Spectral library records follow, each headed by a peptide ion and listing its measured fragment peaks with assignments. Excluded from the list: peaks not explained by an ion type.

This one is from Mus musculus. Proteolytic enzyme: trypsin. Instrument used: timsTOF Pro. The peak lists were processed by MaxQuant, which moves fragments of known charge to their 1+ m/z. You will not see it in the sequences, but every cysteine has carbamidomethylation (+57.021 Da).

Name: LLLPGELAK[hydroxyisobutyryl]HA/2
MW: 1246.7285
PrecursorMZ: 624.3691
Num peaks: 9
227.177 3 b2
340.261 5 b3
441.243 2 y3
754.406 2 y6
811.429 6 y7
890.470 2 y8-H2O
908.480 100 y8
1021.564 27 y9
1247.730 14 prec
Estimated probability: 90%

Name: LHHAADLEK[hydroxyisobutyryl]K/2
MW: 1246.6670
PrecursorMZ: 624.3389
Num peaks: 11
223.156 1 a2
251.153 1 b2
361.245 1 y2
388.211 2 b3
615.346 1 prec-H2O(2+)
860.470 5 y7
887.440 2 b8
997.526 15 y8
1101.572 1 b9
1134.586 6 y9
1247.670 100 prec
Estimated probability: 90%

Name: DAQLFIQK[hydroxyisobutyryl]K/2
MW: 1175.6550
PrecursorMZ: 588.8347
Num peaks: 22
361.245 8 y2
428.214 21 b4
471.291 3 y3-H2O
472.275 5 y3-NH3
489.303 22 y3
547.288 5 a5
558.260 2 b5-NH3
575.283 20 b5
585.362 2 y4-NH3
602.386 43 y4
688.368 8 b6
732.435 3 y5-NH3
749.456 100 y5
816.426 4 b7
845.520 2 y6-NH3
862.541 66 y6
973.576 8 y7-NH3
990.600 36 y7
1013.525 2 b8-NH3
1030.561 7 b8
1061.641 3 y8
1176.662 34 prec
Estimated probability: 90%